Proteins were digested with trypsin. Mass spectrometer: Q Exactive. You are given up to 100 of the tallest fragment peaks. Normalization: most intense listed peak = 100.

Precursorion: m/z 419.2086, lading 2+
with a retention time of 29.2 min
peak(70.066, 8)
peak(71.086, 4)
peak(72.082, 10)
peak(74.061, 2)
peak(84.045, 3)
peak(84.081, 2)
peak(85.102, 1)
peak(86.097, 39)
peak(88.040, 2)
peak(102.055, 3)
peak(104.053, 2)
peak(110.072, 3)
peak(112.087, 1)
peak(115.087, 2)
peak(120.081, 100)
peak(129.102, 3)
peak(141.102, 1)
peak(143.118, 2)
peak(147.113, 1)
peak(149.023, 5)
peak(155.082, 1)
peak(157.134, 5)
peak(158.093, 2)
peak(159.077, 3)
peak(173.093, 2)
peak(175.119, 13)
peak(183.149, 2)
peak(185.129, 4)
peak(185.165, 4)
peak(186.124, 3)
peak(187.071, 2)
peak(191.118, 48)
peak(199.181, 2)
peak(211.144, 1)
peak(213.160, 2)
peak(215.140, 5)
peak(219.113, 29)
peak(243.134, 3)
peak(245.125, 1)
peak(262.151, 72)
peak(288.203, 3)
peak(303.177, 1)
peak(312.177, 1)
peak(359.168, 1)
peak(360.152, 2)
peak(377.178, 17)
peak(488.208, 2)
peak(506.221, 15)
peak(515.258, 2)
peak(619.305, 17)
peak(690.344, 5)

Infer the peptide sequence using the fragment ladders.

The precursor ion (m/z 419.2086, charge 2+) has a neutral mass of 836.403 Da.

y ladder, starting at 19.018 for water plus a proton, read from the C-terminus:
y1 175.119: +156.101 = R
y2 262.151: +87.032 = S
y3 377.178: +115.027 = a gap consistent with D
y4 506.221: +129.043 = E
y5 619.305: +113.084 = L/I
y6 690.344: +71.039 = A
Spacing between the final y ion and MH+: 147.07 = F

These singly charged ions give only part of the sequence: FALE<gap 115.027>SR. I and L are not distinguished.

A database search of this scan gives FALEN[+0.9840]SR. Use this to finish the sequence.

Gap 115.027 -> N[+0.9840] (115.027)
Peptide mass: 836.403 Da (calculated).

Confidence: 0.99
Annotation:
175.119,y1
262.151,y2
377.178,y3
506.221,y4
619.305,y5
690.344,y6
219.113,b2
158.093,y1-NH3
245.125,y2-NH3
359.168,y3-H2O
360.152,y3-NH3
488.208,y4-H2O
191.118,a2
157.134,int AL-CO
185.129,int AL
215.140,int LE-CO
243.134,int LE
84.045,immonium E-H2O
86.097,immonium L/I
102.055,immonium E
112.087,immonium R-NH3
120.081,immonium F